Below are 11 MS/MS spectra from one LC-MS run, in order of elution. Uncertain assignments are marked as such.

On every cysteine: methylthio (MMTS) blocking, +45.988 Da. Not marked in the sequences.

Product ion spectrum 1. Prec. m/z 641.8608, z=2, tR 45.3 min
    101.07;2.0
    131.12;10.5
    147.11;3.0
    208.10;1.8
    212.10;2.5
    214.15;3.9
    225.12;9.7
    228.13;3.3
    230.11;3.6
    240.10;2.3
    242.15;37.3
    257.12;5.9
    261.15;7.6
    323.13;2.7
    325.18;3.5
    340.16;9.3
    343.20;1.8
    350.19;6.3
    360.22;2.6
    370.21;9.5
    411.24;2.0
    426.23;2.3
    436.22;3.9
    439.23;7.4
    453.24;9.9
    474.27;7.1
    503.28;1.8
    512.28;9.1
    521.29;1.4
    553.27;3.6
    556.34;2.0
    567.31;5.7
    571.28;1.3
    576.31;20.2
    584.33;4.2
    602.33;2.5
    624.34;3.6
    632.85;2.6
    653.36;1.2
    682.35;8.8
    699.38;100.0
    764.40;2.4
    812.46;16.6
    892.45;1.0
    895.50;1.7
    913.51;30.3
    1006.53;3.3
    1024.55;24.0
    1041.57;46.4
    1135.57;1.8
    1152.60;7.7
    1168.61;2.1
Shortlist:
- IQQTLPQNVNK: 0.99
Elemental formula: C55H95N17O18
Theoretical neutral mass: 1281.7041 Da
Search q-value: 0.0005
Observed mass: 1281.707 Da
Assignments:
101.07  imm. Q
147.11  y1
212.10  internal-QT-H2O
225.12  b2-NH3
230.11  internal-QT
242.15  b2
257.12  internal-QQ
261.15  y2
343.20  y3-NH3
350.19  y6 2+
360.22  y3
370.21  b3
439.23  internal-PQNV
453.24  b4-H2O
474.27  y4
512.28  y9-H2O 2+
521.29  y9 2+
576.31  y10-H2O 2+
602.33  y5
632.85  precursor-H2O 2+
682.35  y6-NH3
699.38  y6
812.46  y7
895.50  y8-H2O
913.51  y8
1024.55  y9-NH3
1041.57  y9
1152.60  y10-NH3

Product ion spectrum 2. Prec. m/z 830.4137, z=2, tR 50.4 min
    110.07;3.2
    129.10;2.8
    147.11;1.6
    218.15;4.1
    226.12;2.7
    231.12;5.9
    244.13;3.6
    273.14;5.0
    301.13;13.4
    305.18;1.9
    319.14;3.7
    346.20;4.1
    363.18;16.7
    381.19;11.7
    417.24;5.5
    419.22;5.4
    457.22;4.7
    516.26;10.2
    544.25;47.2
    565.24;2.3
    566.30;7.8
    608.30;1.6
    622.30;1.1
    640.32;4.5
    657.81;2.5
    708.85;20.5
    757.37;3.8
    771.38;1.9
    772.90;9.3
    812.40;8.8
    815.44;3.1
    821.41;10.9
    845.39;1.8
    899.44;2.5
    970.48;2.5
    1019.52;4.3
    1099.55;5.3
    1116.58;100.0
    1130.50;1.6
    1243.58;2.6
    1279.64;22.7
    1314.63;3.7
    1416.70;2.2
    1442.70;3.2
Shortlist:
- DKHYPGFNGNIAQAK: 0.99
Elemental formula: C74H110N22O22
Theoretical neutral mass: 1658.8165 Da
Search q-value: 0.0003
Observed mass: 1658.813 Da
Assignments:
110.07  imm. H
129.10  y1-H2O
147.11  y1
218.15  y2
226.12  b2-H2O
244.13  b2
273.14  internal-HY-CO
301.13  internal-HY
319.14  internal-GFN
363.18  b3-H2O
381.19  b3
417.24  y4
516.26  a4
544.25  b4
622.30  b11 2+
640.32  y12 2+
657.81  b12 2+
708.85  y13 2+
757.37  b14 2+
772.90  y14 2+
815.44  y8
821.41  precursor-H2O 2+
845.39  b7
1019.52  y10
1099.55  y11-NH3
1116.58  y11
1130.50  b10
1243.58  b11
1279.64  y12
1314.63  b12
1416.70  y13
1442.70  b13

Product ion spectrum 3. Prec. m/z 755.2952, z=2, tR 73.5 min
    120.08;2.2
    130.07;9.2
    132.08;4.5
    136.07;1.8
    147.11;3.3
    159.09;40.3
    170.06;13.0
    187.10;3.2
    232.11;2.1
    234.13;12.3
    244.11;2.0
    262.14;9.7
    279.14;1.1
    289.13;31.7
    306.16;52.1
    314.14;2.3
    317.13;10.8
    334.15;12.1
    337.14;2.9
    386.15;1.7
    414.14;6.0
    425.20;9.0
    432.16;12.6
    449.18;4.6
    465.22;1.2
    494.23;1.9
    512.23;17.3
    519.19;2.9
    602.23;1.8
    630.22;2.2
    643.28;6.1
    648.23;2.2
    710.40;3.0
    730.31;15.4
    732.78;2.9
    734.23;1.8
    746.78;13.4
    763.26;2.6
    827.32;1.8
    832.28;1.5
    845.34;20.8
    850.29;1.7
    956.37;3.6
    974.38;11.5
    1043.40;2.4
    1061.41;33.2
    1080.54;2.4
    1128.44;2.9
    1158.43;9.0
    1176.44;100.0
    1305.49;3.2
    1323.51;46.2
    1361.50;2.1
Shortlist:
- WFDSEDSMSYDK: 0.99
Elemental formula: C66H88N14O25S
Theoretical neutral mass: 1508.5766 Da
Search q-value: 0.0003
Observed mass: 1508.576 Da
Assignments:
120.08  imm. F
136.07  imm. Y
147.11  y1
159.09  imm. W
262.14  y2
306.16  a2
334.15  b2
425.20  y3
449.18  b3
494.23  y4-H2O
512.23  y4
643.28  y5
730.31  y6
746.78  precursor-NH3 2+
827.32  y7-H2O
845.34  y7
956.37  y8-H2O
974.38  y8
1043.40  y9-H2O
1061.41  y9
1158.43  y10-H2O
1176.44  y10
1305.49  y11-H2O
1323.51  y11

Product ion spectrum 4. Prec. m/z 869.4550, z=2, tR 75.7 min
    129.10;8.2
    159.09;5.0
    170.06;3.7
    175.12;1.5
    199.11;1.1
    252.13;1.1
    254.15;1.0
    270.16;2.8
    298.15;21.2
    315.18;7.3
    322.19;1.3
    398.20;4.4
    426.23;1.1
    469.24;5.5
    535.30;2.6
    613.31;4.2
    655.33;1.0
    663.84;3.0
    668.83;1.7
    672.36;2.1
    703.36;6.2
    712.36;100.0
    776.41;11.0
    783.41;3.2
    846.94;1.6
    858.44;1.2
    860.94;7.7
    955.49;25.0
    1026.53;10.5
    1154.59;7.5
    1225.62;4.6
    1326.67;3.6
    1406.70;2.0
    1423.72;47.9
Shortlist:
- WKPTAQAPWHNVFR: 0.99
Elemental formula: C83H116N24O18
Theoretical neutral mass: 1736.8899 Da
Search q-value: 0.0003
Observed mass: 1736.895 Da
Assignments:
159.09  imm. W
175.12  y1
199.11  internal-PT
298.15  b2-NH3
315.18  b2
322.19  y2
398.20  internal-PTAQ
469.24  internal-PTAQA
535.30  y4
613.31  y10 2+
655.33  y5-NH3
663.84  y11 2+
672.36  y5
703.36  y12-H2O 2+
776.41  y13 2+
783.41  b7
858.44  y6
860.94  precursor-NH3 2+
955.49  y7
1026.53  y8
1154.59  y9
1225.62  y10
1326.67  y11
1406.70  y12-NH3
1423.72  y12

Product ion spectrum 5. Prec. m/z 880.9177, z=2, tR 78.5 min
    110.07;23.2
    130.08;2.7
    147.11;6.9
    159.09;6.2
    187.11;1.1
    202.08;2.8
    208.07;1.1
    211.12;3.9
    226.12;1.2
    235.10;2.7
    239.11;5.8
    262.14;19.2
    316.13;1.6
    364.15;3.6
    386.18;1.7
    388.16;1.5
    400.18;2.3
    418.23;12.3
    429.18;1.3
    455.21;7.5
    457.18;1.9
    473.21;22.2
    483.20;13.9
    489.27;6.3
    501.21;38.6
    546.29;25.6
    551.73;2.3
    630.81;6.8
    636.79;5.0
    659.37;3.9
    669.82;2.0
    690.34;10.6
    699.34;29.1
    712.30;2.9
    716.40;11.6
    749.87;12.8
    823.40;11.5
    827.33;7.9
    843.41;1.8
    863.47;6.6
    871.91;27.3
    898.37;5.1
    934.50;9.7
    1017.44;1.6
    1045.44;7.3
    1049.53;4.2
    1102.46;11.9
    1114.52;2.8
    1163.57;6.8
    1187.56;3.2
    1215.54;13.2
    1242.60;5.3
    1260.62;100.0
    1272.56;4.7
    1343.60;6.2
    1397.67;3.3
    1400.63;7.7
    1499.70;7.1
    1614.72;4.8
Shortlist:
- DFTHPNDAFGIGAGVDK: 0.99
Elemental formula: C78H113N21O26
Theoretical neutral mass: 1759.8166 Da
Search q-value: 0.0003
Observed mass: 1759.821 Da
Assignments:
110.07  imm. H
147.11  y1
211.12  internal-TH-CO
239.11  internal-TH
262.14  y2
364.15  b3
386.18  internal-FTH
418.23  y4
473.21  a4
483.20  b4-H2O
489.27  y5
501.21  b4
546.29  y6
551.73  b10 2+
630.81  y13 2+
636.79  b12 2+
659.37  y7
690.34  y14-H2O 2+
699.34  y14 2+
712.30  b6
716.40  y8
749.87  y15 2+
823.40  y16 2+
827.33  b7
871.91  precursor-H2O 2+
898.37  b8
934.50  y10
1017.44  a9
1045.44  b9
1049.53  y11
1102.46  b10
1163.57  y12
1215.54  b11
1242.60  y13-H2O
1260.62  y13
1272.56  b12
1343.60  b13
1397.67  y14
1400.63  b14
1499.70  b15
1614.72  b16

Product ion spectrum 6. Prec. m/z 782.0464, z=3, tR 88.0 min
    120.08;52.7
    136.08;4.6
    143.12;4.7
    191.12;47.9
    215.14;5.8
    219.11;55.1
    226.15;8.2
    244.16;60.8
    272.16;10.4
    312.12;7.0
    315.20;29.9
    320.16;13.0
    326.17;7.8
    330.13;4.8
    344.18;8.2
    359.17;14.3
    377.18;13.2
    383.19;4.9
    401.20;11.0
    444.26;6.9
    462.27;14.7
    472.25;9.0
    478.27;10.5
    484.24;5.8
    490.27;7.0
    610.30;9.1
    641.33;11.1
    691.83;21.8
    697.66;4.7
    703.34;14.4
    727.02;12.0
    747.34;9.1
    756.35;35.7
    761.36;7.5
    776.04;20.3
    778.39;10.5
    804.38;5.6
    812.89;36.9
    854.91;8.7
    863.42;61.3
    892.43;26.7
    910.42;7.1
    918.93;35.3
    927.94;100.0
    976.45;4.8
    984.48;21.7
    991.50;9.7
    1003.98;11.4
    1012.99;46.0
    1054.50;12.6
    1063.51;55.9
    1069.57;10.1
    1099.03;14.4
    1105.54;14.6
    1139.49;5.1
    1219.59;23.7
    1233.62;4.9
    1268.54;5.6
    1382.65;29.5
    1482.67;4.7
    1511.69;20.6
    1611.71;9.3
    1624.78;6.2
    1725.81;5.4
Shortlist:
- FATGIETLEYNNVNHYYAPK: 0.99
Elemental formula: C108H154N26O33
Theoretical neutral mass: 2343.1172 Da
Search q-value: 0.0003
Observed mass: 2343.117 Da
Assignments:
120.08  imm. F
136.08  imm. Y
191.12  a2
215.14  internal-TL
219.11  b2
226.15  y2-H2O
244.16  y2
272.16  internal-TGI
315.20  y3
320.16  b3
326.17  internal-IET-H2O
344.18  internal-IET
359.17  b4-H2O
377.18  b4
401.20  internal-TGIE
462.27  a5
478.27  y4
490.27  b5
610.30  y10 2+
641.33  y5
691.83  y11 2+
747.34  y12-H2O 2+
756.35  y12 2+
761.36  y6-NH3
776.04  precursor-H2O 3+
778.39  y6
804.38  y13-NH3 2+
812.89  y13 2+
854.91  y14-NH3 2+
863.42  y14 2+
892.43  y7
918.93  y15-H2O 2+
927.94  y15 2+
984.48  y16 2+
991.50  y8
1003.98  y17-H2O 2+
1012.99  y17 2+
1054.50  y18-H2O 2+
1063.51  y18 2+
1099.03  y19 2+
1105.54  y9
1219.59  y10
1382.65  y11
1511.69  y12
1624.78  y13
1725.81  y14

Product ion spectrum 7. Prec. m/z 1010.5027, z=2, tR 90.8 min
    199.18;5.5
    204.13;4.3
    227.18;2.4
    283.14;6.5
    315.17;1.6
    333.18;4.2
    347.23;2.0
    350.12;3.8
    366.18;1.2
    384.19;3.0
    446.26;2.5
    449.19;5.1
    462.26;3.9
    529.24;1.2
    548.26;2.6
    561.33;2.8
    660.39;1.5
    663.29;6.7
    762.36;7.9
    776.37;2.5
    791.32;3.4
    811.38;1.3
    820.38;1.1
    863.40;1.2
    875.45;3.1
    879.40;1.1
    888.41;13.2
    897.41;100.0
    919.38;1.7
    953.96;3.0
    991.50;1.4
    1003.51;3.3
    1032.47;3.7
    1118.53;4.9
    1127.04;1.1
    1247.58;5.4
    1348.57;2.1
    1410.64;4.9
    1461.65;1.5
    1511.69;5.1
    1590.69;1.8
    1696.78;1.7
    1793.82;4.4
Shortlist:
- IIPGQTYEDQISNDIEGK: 0.90
Elemental formula: C87H138N22O33
Theoretical neutral mass: 2018.9797 Da
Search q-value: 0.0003
Observed mass: 2018.991 Da
Assignments:
199.18  a2
204.13  y2
227.18  b2
283.14  internal-PGQ
315.17  y3-H2O
333.18  y3
384.19  internal-PGQT
446.26  y4
762.36  y7
811.38  y14-H2O 2+
820.38  y14 2+
875.45  y8
888.41  y16-H2O 2+
897.41  y16 2+
953.96  y17 2+
1003.51  y9
1118.53  y10
1247.58  y11
1410.64  y12
1511.69  y13
1696.78  y15
1793.82  y16

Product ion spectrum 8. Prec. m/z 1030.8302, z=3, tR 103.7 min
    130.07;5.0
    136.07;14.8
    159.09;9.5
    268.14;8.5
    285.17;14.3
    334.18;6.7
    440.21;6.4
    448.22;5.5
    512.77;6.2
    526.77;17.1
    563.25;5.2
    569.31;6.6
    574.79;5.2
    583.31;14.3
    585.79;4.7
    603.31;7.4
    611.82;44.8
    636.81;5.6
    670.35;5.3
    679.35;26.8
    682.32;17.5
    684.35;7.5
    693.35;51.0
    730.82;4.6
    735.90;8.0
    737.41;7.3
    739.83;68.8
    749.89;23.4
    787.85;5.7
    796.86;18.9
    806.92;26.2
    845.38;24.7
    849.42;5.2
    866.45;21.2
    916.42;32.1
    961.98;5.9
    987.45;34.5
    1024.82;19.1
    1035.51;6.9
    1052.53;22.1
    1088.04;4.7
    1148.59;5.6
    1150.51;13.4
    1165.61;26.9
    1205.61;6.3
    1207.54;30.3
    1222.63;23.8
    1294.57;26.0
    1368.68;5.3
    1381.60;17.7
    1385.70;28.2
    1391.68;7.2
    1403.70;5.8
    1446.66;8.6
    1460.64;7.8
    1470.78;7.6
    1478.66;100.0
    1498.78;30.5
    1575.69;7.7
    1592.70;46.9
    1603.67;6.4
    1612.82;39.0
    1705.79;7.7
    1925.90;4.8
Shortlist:
- QRPGQGLEWIGM(+15.99)IHPNSGSSNYNEKFK: 0.55
Observed mass: 3089.469 Da
Assignments:
136.07  imm. Y
159.09  imm. W
268.14  b2-NH3
285.17  b2
526.77  b9 2+
574.79  b10-NH3 2+
583.31  b10 2+
603.31  b11-NH3 2+
611.82  b11 2+
737.41  b7
849.42  b8-NH3
866.45  b8
1024.82  precursor-H2O 3+
1052.53  b9
1148.59  b10-NH3
1165.61  b10
1205.61  b11-NH3
1222.63  b11
1925.90  y17

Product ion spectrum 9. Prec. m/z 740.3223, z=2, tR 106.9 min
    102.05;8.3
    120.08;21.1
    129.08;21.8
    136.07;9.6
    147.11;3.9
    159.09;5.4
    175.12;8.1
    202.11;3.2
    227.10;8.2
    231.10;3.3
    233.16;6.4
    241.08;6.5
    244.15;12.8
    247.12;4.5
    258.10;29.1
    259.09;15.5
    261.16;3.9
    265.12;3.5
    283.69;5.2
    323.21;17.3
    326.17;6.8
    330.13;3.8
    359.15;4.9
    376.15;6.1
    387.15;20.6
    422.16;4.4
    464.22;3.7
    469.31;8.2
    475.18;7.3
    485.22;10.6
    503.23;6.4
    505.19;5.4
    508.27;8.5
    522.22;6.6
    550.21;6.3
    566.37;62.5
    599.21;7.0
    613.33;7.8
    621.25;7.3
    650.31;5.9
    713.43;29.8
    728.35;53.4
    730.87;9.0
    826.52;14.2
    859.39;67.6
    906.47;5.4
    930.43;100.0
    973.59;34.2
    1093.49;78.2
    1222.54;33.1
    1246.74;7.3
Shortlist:
- GAEEYAMYGWFR: 0.99
Elemental formula: C69H90N16O19S
Theoretical neutral mass: 1478.6289 Da
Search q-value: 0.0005
Observed mass: 1478.630 Da
Assignments:
102.05  imm. E
120.08  imm. F
136.07  imm. Y
159.09  imm. W
175.12  y1
330.13  internal-AEE
359.15  a4
387.15  b4
422.16  internal-EEY
508.27  y3
522.22  a5
550.21  b5
621.25  b6
728.35  y5
859.39  y6
930.43  y7
1093.49  y8
1222.54  y9

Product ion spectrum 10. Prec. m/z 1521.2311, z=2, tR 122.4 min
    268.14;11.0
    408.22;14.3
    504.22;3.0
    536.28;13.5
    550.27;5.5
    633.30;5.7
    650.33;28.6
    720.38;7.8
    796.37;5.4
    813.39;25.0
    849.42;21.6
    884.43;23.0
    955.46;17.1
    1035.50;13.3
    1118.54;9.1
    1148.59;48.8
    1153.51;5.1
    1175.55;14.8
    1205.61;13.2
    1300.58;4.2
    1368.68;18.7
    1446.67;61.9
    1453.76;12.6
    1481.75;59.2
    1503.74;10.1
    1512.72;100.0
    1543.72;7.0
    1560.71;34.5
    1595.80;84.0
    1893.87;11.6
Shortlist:
- (-17.03)-QRPGQGLEWIGRIAPGSGSTYYNEM(+15.99)FK: 0.85
Elemental formula: C136H201N37O41S
Theoretical neutral mass: 3040.4501 Da
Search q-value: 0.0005
Observed mass: 3040.448 Da
Assignments:
268.14  b2
550.27  b5
720.38  b7
849.42  b8
1035.50  b9
1148.59  b10
1205.61  b11
1512.72  precursor-NH3 2+
1893.87  y17

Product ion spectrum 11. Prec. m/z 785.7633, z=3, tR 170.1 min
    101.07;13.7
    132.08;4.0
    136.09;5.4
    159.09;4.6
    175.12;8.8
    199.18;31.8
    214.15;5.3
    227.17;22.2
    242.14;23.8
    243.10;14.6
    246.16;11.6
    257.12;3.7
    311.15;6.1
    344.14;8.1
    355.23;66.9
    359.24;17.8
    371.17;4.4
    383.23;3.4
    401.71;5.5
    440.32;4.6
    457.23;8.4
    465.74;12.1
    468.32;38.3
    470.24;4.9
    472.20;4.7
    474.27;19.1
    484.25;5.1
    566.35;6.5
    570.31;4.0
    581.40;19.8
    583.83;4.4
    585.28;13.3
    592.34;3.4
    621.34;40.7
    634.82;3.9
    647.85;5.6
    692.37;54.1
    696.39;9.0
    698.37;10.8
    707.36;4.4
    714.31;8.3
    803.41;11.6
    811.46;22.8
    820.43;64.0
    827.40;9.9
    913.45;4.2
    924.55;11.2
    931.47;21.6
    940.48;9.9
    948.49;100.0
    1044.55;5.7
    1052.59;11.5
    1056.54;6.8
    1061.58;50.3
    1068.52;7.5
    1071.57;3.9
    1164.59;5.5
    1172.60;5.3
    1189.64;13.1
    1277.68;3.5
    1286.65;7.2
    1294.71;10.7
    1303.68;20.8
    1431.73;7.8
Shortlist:
- IIQLIDDLQNQLQQAFDLAR: 0.99
Elemental formula: C104H171N29O33
Theoretical neutral mass: 2354.2594 Da
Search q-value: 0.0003
Observed mass: 2354.268 Da
Assignments:
101.07  imm. Q
175.12  y1
199.18  a2
246.16  y2
257.12  internal-QQ
344.14  internal-IDD
355.23  b3
359.24  y3
371.17  internal-QNQ
401.71  y7-H2O 2+
457.23  internal-LIDD
465.74  y8-H2O 2+
468.32  b4
472.20  internal-DDLQ
474.27  y4
484.25  internal-LQNQ
581.40  b5
621.34  y5
692.37  y6
707.36  y12-H2O 2+
803.41  y7-NH3
811.46  b7
820.43  y7
924.55  b8
931.47  y8-NH3
948.49  y8
1044.55  y9-NH3
1052.59  b9
1056.54  y18-NH3 2+
1061.58  y9
1172.60  y10-NH3
1189.64  y10
1277.68  b11-NH3
1286.65  y11-NH3
1294.71  b11
1303.68  y11
1431.73  y12

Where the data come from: Protease for the digest: trypsin. The data come from LTQ Orbitrap Elite.